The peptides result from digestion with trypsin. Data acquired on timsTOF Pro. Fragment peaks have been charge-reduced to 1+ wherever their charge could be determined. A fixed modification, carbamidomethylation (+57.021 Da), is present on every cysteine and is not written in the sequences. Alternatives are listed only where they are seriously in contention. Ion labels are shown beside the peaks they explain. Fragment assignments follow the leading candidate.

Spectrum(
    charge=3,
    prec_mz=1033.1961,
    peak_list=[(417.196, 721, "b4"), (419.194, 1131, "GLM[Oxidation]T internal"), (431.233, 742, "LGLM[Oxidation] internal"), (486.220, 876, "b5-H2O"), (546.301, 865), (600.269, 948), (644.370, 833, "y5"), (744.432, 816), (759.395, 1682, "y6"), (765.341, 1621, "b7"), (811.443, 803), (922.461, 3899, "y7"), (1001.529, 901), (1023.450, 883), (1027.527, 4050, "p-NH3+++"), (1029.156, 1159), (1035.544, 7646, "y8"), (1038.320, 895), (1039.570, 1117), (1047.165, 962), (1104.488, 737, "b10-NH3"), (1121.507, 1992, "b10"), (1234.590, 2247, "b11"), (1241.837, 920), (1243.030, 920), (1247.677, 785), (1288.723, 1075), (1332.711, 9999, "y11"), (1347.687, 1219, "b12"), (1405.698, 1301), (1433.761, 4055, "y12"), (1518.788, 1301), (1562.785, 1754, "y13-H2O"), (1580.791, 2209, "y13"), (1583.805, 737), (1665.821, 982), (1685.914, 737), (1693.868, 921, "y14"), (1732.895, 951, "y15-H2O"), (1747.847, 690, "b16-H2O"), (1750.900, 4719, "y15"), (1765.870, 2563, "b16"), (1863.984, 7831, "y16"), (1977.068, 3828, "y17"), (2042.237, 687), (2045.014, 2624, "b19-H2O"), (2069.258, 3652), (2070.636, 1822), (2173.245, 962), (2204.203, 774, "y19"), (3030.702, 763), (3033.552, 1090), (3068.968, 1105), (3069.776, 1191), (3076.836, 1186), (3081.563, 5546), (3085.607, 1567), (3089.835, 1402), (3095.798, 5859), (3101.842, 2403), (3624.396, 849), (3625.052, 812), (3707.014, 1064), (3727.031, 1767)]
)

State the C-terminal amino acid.
Arginine, i.e. R.

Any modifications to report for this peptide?
Yes, it bears oxidation on M15.

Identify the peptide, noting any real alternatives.
SELSSNFEQVILGLM[Oxidation]TPTVLYDVQELR (99%)

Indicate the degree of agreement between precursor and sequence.
Computed m/z 1033.1969, giving -0.8 ppm error.